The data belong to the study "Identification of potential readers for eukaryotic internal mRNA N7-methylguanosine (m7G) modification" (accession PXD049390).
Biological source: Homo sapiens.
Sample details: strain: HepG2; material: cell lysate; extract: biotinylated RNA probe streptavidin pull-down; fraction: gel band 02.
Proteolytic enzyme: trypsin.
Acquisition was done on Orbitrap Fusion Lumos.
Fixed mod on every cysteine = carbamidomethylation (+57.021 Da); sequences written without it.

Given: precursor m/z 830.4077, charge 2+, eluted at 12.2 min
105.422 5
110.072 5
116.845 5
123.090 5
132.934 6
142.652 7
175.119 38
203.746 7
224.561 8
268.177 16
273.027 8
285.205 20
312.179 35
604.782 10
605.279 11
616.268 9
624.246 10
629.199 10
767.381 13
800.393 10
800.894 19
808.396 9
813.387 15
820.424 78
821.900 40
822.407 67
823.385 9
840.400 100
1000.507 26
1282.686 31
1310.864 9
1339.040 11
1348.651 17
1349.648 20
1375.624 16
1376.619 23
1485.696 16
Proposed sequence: KRPWHDGPGTSEHR, 90%
Mods: none
Chemical formula: C71H106N26O21
Theoretical neutral mass: 1658.8026 Da
Backbone bonds with an ion: 4 of 13
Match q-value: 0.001
Neutral mass: 1658.801 Da
Order taken from the database: K1-R2, P3-D6, G7-E12
Ion assignments: 840.400 y8, 820.424 b6, 822.407 p-NH3^2+ M+1, 821.900 p-NH3^2+, 175.119 y1, 312.179 y2, 1376.619 y12 M+1, 1349.648 b12 M+1, 285.205 b2, 1348.651 b12, 268.177 b2-NH3, 1485.696 b13, 1375.624 y12, 110.072 Imm-H